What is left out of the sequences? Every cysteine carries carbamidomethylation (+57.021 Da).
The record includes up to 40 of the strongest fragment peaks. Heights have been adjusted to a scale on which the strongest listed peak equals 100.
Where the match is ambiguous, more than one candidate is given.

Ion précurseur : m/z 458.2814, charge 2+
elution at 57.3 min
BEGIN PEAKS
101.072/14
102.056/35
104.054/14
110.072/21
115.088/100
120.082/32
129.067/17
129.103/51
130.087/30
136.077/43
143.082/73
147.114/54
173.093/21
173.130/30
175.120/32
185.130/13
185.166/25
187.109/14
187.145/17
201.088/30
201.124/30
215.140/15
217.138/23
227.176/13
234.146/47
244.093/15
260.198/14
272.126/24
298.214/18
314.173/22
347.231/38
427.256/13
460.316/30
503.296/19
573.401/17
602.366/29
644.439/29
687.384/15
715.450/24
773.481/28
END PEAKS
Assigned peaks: y1 +K 147.114, y2 +S 234.146, y3 +L 347.231, y4 +L 460.316, y5 +L 573.401, y6 +A 644.439, y7 +E 773.481, b2 +AA 143.082, b3 +E 272.126, y1-H2O 129.103, y1-NH3 130.087, a2 115.088, internal-AE-CO 173.093, internal-LS-CO 173.130, internal-AL 185.130, internal-AE 201.088, internal-LS 201.124, internal-LL 227.176, internal-ALL 298.214, internal-EAL 314.173, internal-EALL 427.256, immonium E 102.056
Candidates, best first:
- AAEALLLSK: 99%
Mods: none
Molecular formula: C41H74N10O13
Calculated monoisotopic mass: 914.5437 Da
Precursor error: +5.0 ppm
Matched intensity: 66%
Bonds covered: 7 of 8
Protein: 3,2-trans-enoyl-CoA isomerase (CAALFM_CR08670CA, Q5A320)
Location: 161-169
Protein's organism: Candida albicans
Neutral mass: 914.548 Da
Order not fixed by the main ion series: none

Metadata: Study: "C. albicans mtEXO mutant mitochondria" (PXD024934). Organism of origin: Candida albicans. The sample: material: isolated mitochondria; extract: FASP trypsin digest. Digestion enzyme: trypsin. Peptides were fragmented with HCD and the spectra were recorded on LTQ Orbitrap Elite.